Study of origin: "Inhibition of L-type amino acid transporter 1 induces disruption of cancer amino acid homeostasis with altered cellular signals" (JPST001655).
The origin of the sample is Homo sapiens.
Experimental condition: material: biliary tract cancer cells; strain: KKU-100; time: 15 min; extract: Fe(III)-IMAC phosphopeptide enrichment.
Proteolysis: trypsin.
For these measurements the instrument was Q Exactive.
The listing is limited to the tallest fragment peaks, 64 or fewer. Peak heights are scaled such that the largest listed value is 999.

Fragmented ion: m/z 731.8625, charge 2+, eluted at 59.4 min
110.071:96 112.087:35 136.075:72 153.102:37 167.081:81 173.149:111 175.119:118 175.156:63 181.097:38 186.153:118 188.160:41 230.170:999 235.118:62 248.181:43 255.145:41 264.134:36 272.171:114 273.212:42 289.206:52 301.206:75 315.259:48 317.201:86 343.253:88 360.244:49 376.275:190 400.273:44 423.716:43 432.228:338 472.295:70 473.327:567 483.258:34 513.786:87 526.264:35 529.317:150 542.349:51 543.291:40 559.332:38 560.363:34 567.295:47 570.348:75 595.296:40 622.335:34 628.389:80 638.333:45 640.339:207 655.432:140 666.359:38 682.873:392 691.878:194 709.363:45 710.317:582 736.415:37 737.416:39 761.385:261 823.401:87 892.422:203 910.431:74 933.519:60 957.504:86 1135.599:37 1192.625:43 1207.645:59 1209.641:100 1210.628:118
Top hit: (+229.16)-SDYDLS(+79.97)PK(+229.16)
P(correct): 99%
Mods: a TMT 6/10/11-plex tag on the N-terminus, phosphorylation on S6 and a TMT 6/10/11-plex tag on K8; Theoretical neutral mass: 1461.7158 Da; Mass error: -3.7 ppm; Backbone bonds with an ion: 7 of 7; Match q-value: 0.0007; Precursor neutral mass: 1461.710 Da; Termini: one end was not made by the enzyme
Ions assigned: 376.275 -> y1 | 473.327 -> y2 | 317.201 -> b1 | 432.228 -> b2 | 595.296 -> b3 | 710.317 -> b4 | 823.401 -> b5 | 542.349 -> y3-H3PO4 | 655.432 -> y4-H3PO4 | 933.519 -> y6-H3PO4 | 892.422 -> b6-H3PO4 | 289.206 -> a1 | 567.295 -> a3 | 682.873 -> prec-H3PO4(2+) | 136.075 -> immonium Y | 230.170 -> cleaved tag